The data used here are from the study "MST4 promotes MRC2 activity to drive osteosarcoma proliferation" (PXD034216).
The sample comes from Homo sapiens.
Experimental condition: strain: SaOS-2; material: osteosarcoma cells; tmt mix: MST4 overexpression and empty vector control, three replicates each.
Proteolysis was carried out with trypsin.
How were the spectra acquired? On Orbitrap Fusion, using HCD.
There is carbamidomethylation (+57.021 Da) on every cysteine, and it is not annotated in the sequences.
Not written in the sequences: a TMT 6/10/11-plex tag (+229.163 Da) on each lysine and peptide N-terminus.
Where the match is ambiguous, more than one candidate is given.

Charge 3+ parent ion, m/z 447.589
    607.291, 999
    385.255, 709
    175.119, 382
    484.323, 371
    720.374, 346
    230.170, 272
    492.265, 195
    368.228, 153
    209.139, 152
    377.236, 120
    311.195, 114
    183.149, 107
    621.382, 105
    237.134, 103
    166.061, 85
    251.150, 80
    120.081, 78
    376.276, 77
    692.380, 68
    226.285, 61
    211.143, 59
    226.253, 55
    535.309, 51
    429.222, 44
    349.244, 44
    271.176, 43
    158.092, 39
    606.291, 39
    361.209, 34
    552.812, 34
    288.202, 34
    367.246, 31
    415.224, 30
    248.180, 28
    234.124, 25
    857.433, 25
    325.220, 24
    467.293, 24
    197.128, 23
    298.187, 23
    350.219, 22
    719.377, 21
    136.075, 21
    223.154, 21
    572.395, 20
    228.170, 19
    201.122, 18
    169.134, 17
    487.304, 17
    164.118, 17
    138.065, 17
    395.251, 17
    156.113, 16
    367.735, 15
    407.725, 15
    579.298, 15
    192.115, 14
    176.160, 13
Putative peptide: FN(deam)DIHVPIR
Certainty: very strong
Chemical formula: C59[13C]4H98N15[15N]O16
Cleavages seen: 8 of 8
Protein's organism: Homo sapiens
Measured neutral mass: 1339.745 Da
Stretches of unproven order: none
Marked peaks: 120.081 imm(F), 158.092 y1-NH3, 169.134 internal VP-CO, 175.119 y1, 183.149 internal PI-CO, 197.128 internal VP, 209.139 internal HV-CO, 211.143 internal PI, 223.154 internal IH-CO, 230.170 tag ion, 237.134 internal HV, 251.150 internal IH, 271.176 y2-NH3, 288.202 y2, 311.195 y5++, 349.244 a1, 350.219 internal IHV, 367.246 y3-H2O, 367.735 y6++, 368.228 y3-NH3, 377.236 b1, 385.255 y3, 429.222 b5++, 467.293 y4-NH3, 484.323 y4, 492.265 b2, 579.298 a3, 607.291 b3, 621.382 y5, 692.380 a4, 720.374 b4, 857.433 b5